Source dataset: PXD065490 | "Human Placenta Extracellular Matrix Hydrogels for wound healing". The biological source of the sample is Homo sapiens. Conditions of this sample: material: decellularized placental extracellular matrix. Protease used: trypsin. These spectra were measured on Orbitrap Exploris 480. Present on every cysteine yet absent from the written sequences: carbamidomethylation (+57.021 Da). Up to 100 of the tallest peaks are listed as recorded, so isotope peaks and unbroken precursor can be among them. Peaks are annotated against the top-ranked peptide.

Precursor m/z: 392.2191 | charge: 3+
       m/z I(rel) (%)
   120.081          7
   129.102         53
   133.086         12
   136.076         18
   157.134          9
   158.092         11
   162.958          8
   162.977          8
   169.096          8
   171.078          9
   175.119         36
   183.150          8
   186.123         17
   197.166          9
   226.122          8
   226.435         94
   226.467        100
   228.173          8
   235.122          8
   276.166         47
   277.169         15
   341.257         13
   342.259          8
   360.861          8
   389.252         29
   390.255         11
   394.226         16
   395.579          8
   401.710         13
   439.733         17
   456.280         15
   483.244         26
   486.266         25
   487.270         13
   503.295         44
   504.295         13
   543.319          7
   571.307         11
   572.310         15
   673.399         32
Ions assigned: y2 276.166; y4 503.295; y1 175.119; y3 389.252; y4-NH3 486.266; y3-H2O^2+ 186.123; b4 456.280; y2 iso1 277.169; b3 341.257; y4-NH3 iso1 487.270; y4 iso1 504.295; y1-NH3 158.092; y3 iso1 390.255; b5 571.307; b2 228.173; a5 543.319
Interpretation: KVIDDTNITR
Estimated confidence: 99%
Next best: none
Modifications: none; Chemical formula: C49H87N15O18; Intensity explained: 39%; Bonds covered: 8 of 9; Protein match: Keratin, type I cytoskeletal 18 (KRT18, P05783); Species: Homo sapiens; Residues the ladder does not order: K1-V2